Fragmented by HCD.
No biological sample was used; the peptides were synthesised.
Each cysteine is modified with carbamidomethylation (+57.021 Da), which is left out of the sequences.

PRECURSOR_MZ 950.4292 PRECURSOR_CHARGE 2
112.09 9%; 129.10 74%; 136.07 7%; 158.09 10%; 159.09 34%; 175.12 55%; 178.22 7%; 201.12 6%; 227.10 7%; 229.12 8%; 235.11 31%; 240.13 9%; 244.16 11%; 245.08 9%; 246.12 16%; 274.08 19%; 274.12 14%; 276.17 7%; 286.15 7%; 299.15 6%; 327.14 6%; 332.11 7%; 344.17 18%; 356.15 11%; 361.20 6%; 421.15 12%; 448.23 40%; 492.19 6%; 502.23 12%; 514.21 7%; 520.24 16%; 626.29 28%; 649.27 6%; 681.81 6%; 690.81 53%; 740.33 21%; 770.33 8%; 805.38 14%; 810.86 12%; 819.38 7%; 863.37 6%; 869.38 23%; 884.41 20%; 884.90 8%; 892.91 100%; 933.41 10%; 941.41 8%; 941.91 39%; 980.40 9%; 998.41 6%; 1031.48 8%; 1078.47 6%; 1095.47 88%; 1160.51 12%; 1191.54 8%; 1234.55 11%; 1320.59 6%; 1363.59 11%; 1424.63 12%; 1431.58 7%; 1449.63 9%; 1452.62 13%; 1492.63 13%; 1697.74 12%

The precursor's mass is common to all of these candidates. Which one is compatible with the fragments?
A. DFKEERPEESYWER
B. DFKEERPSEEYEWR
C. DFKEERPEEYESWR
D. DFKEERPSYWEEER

C, that is, DFKEERPEEYESWR. Matched fragment ions of the b and y series: 15 for A, 13 for B, 19 for C and 11 for D.

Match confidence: very strong, 99%
Assignments:
mz,ion
892.91,y13^2
1095.47,y8
175.12,y1
690.81,y10^2
448.23,y3
941.91,prec-NH3^2
159.09,imm. W
235.11,a2
626.29,y9^2
869.38,y6
740.33,y5
884.41,b7-H2O
344.17,y2-NH3
246.12,int. SW-CO
520.24,b4
805.38,b6
274.12,int. SW
1452.62,b11
1492.63,y11-NH3
1424.63,a11
502.23,b4-H2O
1160.51,b9
810.86,y12-NH3^2
1234.55,y9-NH3
356.15,int. PEE
1363.59,y10-NH3
158.09,y1-NH3
112.09,imm. R-NH3
980.40,y7-H2O
770.33,b12^2
1031.48,b8
941.41,prec-H2O^2
136.07,imm. Y
286.15,int. ER
276.17,int. FK
819.38,y12^2
227.10,int. PE
649.27,b5
998.41,y7
681.81,y10-H2O^2
1078.47,y8-NH3
361.20,y2
863.37,b13^2